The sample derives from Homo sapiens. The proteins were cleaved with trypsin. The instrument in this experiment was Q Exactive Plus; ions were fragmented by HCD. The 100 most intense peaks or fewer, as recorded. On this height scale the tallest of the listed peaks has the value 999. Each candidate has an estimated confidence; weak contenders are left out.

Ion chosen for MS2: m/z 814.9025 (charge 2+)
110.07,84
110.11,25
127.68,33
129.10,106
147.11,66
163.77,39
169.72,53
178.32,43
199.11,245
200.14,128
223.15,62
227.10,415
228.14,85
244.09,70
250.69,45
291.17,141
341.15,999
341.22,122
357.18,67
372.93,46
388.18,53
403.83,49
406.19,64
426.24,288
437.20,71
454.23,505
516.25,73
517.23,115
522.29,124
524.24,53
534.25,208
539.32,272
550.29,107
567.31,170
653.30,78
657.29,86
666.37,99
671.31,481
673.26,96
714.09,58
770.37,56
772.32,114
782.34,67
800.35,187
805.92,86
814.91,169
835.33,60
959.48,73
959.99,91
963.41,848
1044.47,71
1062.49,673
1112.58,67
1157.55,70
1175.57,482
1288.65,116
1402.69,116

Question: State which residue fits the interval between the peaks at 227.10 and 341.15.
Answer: The distance between the peaks is 114.05, which fits the residue mass of asparagine (N), 114.04.

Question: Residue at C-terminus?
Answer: Lysine [K].

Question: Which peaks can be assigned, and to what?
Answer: y(1) 147.11, y(3) 291.17, y(4) 406.19, y(5) 534.25, y(6) 671.31, y(7) 800.35, y(8) 963.41, y(9) 1062.49, y(10) 1175.57, y(11) 1288.65, y(12) 1402.69, b(2) 227.10, b(3) 341.15, b(4) 454.23, b(5) 567.31, b(6) 666.37, y(1)-H2O 129.10, y(4)-H2O 388.18, y(5)-H2O 516.25, y(5)-NH3 517.23, y(6)-H2O 653.30, y(7)-H2O 782.34, y(9)-H2O 1044.47, y(10)-H2O 1157.55, b(4)-NH3 437.20, b(5)-NH3 550.29, a(2) 199.11, a(4) 426.24, a(5) 539.32, internal NL-CO 200.14, internal NL 228.14, internal EN 244.09, internal ENL 357.18, Imm-H 110.07

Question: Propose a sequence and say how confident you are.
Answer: PENLLVYEHQDGSK
Probability: 0.99

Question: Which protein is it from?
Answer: Serine/threonine-protein kinase DCLK1 (DCLK1, O15075), residues 514 to 527.